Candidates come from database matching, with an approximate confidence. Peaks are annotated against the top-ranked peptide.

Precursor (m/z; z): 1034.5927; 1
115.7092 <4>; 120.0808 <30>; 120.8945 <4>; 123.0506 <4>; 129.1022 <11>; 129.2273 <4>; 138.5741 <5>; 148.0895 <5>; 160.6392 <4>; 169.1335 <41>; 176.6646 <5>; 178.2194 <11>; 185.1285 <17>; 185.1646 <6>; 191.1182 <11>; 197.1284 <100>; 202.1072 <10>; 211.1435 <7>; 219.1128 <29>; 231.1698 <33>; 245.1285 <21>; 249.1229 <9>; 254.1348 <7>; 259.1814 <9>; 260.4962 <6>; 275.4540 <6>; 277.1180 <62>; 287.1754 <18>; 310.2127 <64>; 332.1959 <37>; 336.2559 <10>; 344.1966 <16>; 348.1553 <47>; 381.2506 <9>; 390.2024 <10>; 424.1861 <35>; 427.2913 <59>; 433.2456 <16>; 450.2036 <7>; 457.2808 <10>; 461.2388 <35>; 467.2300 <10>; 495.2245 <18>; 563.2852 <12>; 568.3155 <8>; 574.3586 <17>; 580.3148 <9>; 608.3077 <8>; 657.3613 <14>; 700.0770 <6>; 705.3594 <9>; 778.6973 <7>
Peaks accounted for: 231.1698: y2, 427.2913: y4, 574.3586: y5, 185.1285: b2, 332.1959: b3, 461.2388: b4, 608.3077: b5, 705.3594: b6, 433.2456: a4, 580.3148: a5, 310.2127: internal PVL, 344.1966: internal FPV, 348.1553: internal AFE, 424.1861: internal FEF, 457.2808: internal FPVL, 495.2245: internal AFEF, 120.0808: imm. F
Proposed sequence: IAFEFPVLV (prob. 99%)
Chemical formula: C53H79N9O12
Monoisotopic mass: 1033.5848 Da
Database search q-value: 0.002
Taxon: Homo sapiens

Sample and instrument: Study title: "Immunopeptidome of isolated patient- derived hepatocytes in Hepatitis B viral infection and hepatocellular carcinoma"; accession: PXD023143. The sample was obtained from Homo sapiens. Conditions of this sample: extract: HLA-I bound peptides (immunoprecipitation). Which protease was used? None; the peptides were measured undigested. Acquired on Orbitrap Fusion Lumos with HCD.